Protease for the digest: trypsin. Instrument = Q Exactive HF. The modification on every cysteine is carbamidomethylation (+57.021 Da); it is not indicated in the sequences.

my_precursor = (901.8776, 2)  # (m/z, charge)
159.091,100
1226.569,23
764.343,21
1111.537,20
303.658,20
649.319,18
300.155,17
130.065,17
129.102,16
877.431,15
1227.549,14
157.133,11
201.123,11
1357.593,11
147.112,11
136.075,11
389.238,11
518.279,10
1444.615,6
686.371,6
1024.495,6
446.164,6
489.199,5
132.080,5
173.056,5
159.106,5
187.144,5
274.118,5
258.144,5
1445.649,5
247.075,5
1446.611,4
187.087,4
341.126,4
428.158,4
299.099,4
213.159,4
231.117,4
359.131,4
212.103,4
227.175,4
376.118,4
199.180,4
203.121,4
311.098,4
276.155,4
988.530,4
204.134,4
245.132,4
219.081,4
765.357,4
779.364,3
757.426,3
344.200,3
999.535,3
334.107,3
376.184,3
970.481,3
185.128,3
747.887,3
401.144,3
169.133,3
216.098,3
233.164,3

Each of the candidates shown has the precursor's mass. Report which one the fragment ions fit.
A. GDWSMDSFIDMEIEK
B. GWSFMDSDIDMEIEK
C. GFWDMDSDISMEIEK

It's A: GDWSMDSFIDMEIEK. Series b and y, matched ions: 15 for A, 7 for B and 5 for C.

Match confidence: 0.90
Peaks accounted for: 159.091 [imm(W)], 1226.569 [y10], 764.343 [y6], 1111.537 [y9], 649.319 [y5], 129.102 [y1-H2O], 877.431 [y7], 1357.593 [y11], 147.112 [y1], 389.238 [y3], 518.279 [y4], 1444.615 [y12], 1024.495 [y8], 446.164 [b4], 489.199 [int(IDME)], 173.056 [b2], 274.118 [int(WS)], 258.144 [y2-H2O], 247.075 [int(MD)], 341.126 [b3-H2O], 428.158 [b4-H2O], 359.131 [b3], 376.118 [int(DME)], 276.155 [y2], 219.081 [int(SM)], 334.107 [int(SMD)], 376.184 [int(FID)]